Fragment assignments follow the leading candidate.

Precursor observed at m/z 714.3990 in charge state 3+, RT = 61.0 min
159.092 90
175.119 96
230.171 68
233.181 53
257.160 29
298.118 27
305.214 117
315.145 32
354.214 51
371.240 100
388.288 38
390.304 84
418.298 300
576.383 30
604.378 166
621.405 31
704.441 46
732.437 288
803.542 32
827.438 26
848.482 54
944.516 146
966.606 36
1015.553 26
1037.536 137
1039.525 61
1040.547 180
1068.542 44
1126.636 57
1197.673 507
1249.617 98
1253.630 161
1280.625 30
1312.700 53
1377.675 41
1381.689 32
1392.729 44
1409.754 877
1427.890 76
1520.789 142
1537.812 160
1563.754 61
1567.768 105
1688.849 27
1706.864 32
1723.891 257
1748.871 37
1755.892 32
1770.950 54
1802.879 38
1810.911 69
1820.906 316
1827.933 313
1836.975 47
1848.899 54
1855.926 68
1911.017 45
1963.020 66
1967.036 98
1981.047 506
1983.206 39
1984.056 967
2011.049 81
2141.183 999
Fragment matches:
ion	m/z
imm(W)	159.09
y1+	175.12
y2-NH3+	257.16
cleaved tag	305.21
int. WQ	315.15
y3-NH3+	354.21
y3+	371.24
a1+	390.30
b1+	418.30
a2+	576.38
b2+	604.38
a3+	704.44
b3+	732.44
y4+	803.54
int. AC[Carbamidomethyl]YK[TMTpro]	827.44
b5+	944.52
y5+	966.61
b6+	1015.55
int. PDAC[Carbamidomethyl]YK[TMTpro]	1039.53
y6+	1126.64
y7+	1197.67
y8+	1312.70
y9-NH3+	1392.73
y9+	1409.75
y10-NH3+	1520.79
y10+	1537.81
y11-NH3+	1706.86
y11+	1723.89
b9+	1770.95
prec+	2141.18
Proposed peptide: [TMTpro]-LWQPDAC[Carbamidomethyl]YK[TMTpro]PVR
Chance of being right: 99%
Alternatives: -
PTMs: a TMTpro tag on the N-terminus, carbamidomethylation on C7 and a TMTpro tag on K9; Formula: C86[13C]14H155N21[15N]4O24S; Monoisotopic mass: 2140.1749 Da; Precursor mass error: +0.1 ppm; Cleavages seen: 10 of 11; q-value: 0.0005; Residues whose order the peaks leave open: P10-V11

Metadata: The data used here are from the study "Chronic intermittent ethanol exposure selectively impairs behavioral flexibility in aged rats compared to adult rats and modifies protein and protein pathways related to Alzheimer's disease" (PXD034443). This one is from Rattus norvegicus. Conditions of this sample: material: hippocampus; time: aged (70 weeks old at start); tmt mix: ethanol gavage and water gavage rats; fraction: 5. Digested with trypsin. These spectra were measured on Q Exactive HF.